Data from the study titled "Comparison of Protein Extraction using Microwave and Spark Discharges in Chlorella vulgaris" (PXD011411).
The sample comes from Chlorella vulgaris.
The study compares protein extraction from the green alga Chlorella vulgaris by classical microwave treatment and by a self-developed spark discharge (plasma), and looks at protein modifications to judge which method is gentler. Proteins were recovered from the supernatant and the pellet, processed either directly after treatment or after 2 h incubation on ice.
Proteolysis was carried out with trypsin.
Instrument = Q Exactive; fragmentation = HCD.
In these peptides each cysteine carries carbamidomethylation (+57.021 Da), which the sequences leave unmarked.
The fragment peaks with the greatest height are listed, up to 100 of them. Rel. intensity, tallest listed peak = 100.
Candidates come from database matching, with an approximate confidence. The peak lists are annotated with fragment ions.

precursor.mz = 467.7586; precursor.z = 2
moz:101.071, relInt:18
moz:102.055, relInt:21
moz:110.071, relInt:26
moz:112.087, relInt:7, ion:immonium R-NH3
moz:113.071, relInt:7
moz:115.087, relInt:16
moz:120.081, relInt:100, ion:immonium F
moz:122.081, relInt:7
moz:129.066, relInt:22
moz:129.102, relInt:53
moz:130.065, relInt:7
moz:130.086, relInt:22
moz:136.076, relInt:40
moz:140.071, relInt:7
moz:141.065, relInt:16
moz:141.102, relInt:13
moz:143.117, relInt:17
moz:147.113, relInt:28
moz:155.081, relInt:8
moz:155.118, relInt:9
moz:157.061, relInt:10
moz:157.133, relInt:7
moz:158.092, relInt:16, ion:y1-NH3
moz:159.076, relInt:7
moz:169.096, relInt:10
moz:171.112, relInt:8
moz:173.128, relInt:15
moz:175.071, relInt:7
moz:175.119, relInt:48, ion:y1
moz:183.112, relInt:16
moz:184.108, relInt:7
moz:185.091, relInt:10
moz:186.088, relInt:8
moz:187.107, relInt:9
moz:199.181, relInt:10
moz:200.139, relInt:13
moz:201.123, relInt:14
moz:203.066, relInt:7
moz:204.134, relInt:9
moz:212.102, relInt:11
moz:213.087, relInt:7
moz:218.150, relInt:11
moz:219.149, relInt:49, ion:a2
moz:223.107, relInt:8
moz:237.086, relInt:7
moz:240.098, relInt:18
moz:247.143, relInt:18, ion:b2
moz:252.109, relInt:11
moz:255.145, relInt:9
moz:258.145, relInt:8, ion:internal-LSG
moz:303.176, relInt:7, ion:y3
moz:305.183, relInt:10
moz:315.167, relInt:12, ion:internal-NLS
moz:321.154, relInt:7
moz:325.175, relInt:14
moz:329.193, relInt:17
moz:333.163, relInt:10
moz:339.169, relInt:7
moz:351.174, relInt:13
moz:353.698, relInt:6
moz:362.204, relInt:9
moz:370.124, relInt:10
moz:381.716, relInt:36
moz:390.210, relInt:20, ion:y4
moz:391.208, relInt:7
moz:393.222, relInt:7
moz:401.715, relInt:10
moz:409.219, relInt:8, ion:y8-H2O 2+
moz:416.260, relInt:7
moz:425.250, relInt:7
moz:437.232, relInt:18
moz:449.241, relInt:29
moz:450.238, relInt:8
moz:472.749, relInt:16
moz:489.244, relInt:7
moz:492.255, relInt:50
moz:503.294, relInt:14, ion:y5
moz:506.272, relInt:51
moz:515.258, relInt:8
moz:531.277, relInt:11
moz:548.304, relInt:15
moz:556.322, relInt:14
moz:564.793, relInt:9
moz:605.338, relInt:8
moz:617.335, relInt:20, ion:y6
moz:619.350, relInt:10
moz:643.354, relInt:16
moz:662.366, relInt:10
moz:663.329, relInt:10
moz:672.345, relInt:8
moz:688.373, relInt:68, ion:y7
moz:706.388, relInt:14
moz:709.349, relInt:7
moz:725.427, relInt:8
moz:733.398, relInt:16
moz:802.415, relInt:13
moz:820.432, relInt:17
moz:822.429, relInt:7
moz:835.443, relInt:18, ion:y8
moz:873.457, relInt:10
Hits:
  VFANLSGAR (confidence 99%)
PTMs: none
Chemical formula: C41H67N13O12
Precursor mass error: -0.6 ppm
Intensity explained: 26%
Bond coverage: 7 of 8
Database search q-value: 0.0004
Source protein: Uncharacterized protein (D9Q98_007540, A0A9D4TLA9)
Position in protein: 92-100